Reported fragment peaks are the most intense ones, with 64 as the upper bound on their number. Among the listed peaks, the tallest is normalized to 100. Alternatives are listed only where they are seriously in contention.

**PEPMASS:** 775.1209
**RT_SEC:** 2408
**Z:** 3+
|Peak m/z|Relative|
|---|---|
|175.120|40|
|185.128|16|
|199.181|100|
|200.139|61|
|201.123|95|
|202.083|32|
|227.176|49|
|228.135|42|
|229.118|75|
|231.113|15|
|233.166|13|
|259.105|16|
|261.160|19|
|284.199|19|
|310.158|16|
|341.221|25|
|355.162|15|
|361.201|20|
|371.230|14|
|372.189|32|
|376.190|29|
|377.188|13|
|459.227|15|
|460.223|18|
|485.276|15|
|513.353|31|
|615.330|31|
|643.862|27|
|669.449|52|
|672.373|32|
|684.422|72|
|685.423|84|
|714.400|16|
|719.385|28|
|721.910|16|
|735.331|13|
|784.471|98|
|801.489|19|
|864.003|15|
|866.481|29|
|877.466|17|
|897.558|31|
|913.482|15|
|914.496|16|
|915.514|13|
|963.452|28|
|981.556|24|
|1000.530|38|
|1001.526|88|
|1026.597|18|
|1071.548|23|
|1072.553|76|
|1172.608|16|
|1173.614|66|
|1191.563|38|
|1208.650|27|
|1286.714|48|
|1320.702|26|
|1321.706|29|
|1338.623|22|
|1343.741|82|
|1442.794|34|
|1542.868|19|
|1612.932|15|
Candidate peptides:
  ILNSGLLAVVGPYEIN[Deamidated]GVPLKR [secure]
PTMs: deamidation on N16; Elemental formula: C107H179N27O30; Matched intensity: 39%; Backbone bonds with an ion: 13 of 21; Precursor neutral mass: 2322.341 Da
Identified fragments:
  175.120 y1
  199.181 a2
  200.139 y3-NH3^2+
  227.176 b2
  259.105 internal NSG
  284.199 internal GLL
  341.221 b3
  371.230 internal SGLL
  372.189 internal LNSG
  485.276 b5
  513.353 y4
  643.862 y11^2+
  669.449 y6
  672.373 y12^2+
  721.910 y13^2+
  784.471 y7
  897.558 y8
  1026.597 y9
  1286.714 y11
  1343.741 y12
  1442.794 y13
  1612.932 y15

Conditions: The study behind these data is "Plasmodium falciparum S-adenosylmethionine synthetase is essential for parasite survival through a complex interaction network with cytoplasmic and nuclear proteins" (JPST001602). Experimental condition: organism: Plasmodium falciparum; strain: NF54; extract: streptavidin pull-down of biotinylated proteins; method: nanoLC-MS/MS Orbitrap Exploris 480 DDA positive mode. The protease here was trypsin. The peptide ions were fragmented by HCD.